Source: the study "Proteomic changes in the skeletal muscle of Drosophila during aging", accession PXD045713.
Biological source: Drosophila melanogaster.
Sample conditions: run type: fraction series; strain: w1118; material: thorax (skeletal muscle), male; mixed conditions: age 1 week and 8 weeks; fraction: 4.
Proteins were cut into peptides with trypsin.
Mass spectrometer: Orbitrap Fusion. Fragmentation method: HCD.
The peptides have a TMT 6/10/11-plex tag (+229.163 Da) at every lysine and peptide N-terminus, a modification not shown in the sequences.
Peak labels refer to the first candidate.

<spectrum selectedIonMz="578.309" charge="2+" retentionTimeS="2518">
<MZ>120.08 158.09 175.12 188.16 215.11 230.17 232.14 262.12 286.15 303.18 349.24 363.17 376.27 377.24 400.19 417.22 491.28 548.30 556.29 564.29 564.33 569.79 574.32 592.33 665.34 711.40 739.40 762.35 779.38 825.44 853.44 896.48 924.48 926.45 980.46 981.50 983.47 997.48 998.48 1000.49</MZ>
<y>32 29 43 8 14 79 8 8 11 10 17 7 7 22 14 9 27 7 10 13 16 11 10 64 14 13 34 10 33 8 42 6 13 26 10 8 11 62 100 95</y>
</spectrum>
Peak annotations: 230.17: intact tag; 592.33: b3; 175.12: y1; 853.44: b5; 739.40: b4; 779.38: y7; 120.08: Imm-F; 158.09: y1-NH3; 491.28: b2; 377.24: b1; 349.24: a1; 564.33: a3; 665.34: y6; 215.11: y2-NH3; 400.19: y4-NH3; 924.48: b6; 711.40: a4; 564.29: y5; 569.79: p-NH3++; 286.15: y3-NH3; 762.35: y7-NH3; 303.18: y3; 574.32: b3-H2O; 417.22: y4; 825.44: a5; 262.12: internal FN; 232.14: y2; 981.50: b7; 363.17: internal NTF; 896.48: a6
Likeliest peptide: FNTFNAGR 0.99
Mods: only the fixed ones
Elemental formula: C49[13C]4H79N14[15N]O14
Monoisotopic mass: 1154.6035 Da
Explained intensity: 65%
Cleavages seen: 7 of 7
Taxon: Drosophila melanogaster
Order not shown by the fragments: none